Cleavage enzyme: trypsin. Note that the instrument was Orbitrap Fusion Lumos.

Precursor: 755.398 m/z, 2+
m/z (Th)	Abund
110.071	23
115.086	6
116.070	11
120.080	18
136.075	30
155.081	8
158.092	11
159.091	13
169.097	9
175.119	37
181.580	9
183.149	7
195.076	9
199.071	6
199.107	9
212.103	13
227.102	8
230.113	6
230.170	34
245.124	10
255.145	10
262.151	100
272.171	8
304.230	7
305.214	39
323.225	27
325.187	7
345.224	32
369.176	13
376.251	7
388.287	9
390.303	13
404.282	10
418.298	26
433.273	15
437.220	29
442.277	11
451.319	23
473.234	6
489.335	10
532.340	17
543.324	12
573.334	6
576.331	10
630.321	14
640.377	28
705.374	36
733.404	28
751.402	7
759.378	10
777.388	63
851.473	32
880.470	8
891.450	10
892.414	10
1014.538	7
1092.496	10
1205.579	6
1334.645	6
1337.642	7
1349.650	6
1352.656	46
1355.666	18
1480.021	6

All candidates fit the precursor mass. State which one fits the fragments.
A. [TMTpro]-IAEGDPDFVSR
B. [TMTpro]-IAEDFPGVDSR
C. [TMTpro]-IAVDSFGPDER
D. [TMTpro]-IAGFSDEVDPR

The answer is B. b and y ions that find a matching peak: 6 for A, 10 for B, 4 for C and 5 for D.

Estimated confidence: 99%
Ions assigned: 120.080 -> immonium F; 158.092 -> y1-17; 175.119 -> y1; 245.124 -> y2-17; 262.151 -> y2; 305.214 -> whole tag; 369.176 -> int(PGVD); 390.303 -> a1; 418.298 -> b1; 489.335 -> b2; 630.321 -> y6; 733.404 -> b4; 759.378 -> y7-18; 777.388 -> y7; 880.470 -> b5; 892.414 -> y8; 1092.496 -> y10